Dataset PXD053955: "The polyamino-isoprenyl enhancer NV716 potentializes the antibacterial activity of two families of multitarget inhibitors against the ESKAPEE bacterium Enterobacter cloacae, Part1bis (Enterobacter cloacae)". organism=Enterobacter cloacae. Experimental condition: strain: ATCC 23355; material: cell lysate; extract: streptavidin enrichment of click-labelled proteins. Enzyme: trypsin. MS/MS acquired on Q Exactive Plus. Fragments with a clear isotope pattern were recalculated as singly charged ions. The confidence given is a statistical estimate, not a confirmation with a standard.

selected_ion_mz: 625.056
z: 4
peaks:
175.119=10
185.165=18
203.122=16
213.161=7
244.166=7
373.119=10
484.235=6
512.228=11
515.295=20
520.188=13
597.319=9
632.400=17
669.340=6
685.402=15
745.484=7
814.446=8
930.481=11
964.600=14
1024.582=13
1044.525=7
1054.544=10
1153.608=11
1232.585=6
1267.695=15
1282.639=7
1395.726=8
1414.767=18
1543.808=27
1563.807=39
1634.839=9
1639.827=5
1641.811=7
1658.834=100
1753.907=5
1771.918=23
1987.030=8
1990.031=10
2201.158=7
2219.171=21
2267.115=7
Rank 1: MVPC(+57.02)DFIAPAITHNPLSDHHPK
Conf.: fairly high, 90%
Other contenders: none
Modified residues: carbamidomethylation on C4; Monoisotopic mass: 2496.2042 Da; Matched intensity: 20%; Source protein: Glucose-6-phosphate isomerase (pgi, A0A0M9IGD9); Species: Enterobacter cloacae; Order taken from the database: M1-V2, P3-I7, P9-A10, T12-H13, P15-H20, P21-K22
Peak labels: {"a(2)": 203.122, "y(2)": 244.166, "y(8)": 930.481, "y(9)": 1044.525, "y(11)": 1282.639, "y(12)": 1395.726, "y(14)": 1563.807, "y(15)": 1634.839, "y(20)": 2267.115}